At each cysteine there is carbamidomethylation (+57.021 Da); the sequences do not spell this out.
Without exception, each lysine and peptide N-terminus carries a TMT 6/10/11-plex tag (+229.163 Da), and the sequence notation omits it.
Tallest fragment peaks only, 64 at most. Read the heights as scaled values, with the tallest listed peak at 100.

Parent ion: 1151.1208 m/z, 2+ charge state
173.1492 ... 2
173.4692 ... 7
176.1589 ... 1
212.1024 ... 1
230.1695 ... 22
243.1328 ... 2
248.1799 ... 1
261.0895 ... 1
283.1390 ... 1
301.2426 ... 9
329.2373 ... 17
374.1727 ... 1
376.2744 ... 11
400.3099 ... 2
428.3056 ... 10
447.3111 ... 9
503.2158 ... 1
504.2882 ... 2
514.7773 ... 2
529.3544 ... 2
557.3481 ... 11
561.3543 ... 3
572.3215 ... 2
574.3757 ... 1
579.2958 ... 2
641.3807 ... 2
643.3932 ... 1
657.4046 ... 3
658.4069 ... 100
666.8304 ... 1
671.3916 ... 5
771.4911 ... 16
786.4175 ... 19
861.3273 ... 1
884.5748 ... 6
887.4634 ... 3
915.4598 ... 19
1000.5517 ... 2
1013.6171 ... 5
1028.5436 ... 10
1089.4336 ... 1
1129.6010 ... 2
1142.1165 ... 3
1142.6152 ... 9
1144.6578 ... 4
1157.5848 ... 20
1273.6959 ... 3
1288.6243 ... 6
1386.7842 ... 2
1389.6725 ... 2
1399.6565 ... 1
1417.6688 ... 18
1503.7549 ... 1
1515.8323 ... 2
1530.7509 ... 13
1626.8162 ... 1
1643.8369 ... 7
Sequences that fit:
1. VVENDELEMEIIPNAK (prob. 99%)
Chemical formula: C95[13C]8H171N21[15N]2O33S
Theoretical neutral mass: 2300.2339 Da
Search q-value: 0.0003
From protein: UTP--glucose-1-phosphate uridylyltransferase (CTHT_0053750, G0SBJ0)
Species: Chaetomium thermophilum
Residues the ladder does not order: none
Assigned peaks: 658.4069: y_4; 230.1695: tag ion; 1157.5848: b_8; 915.4598: b_6; 786.4175: b_5; 1417.6688: b_10; 329.2373: b_1; 771.4911: y_5; 1530.7509: b_11; 557.3481: b_3; 376.2744: y_1; 428.3056: b_2; 1028.5436: b_7; 447.3111: y_2; 1142.6152: precursor-NH3²⁺; 301.2426: a_1; 1643.8369: b_12; 1288.6243: b_9; 884.5748: y_6; 1013.6171: y_7; 671.3916: b_4; 1144.6578: y_8; 887.4634: a_6; 1142.1165: precursor-H2O²⁺; 1273.6959: y_9; 561.3543: y_3; 1389.6725: a_10; 641.3807: y_4-NH3; 400.3099: a_2; 1000.5517: a_7; 1386.7842: y_10; 1515.8323: y_11; 529.3544: a_3; 243.1328: internal EL; 503.2158: internal ELEM; 261.0895: internal EM; 1399.6565: b_10-H2O; 283.1390: internal PNA; 643.3932: a_4; 1626.8162: b_12-NH3; 212.1024: internal PN; 374.1727: internal LEM

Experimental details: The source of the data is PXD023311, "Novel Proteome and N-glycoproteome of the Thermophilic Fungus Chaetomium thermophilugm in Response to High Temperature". Material from Thermochaetoides thermophila was analysed. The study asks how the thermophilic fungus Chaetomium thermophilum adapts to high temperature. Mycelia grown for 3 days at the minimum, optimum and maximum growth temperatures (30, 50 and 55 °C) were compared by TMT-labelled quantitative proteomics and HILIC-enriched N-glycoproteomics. The sample: strain: CGMCC 3.17990; material: mycelium; medium: CCM medium; time: 3 days growth; temperature: 30, 50 and 55 °C mixed in one TMT set; fraction: 6. Proteolysis: trypsin. The instrument was Q Exactive Plus, and the fragmentation method was HCD.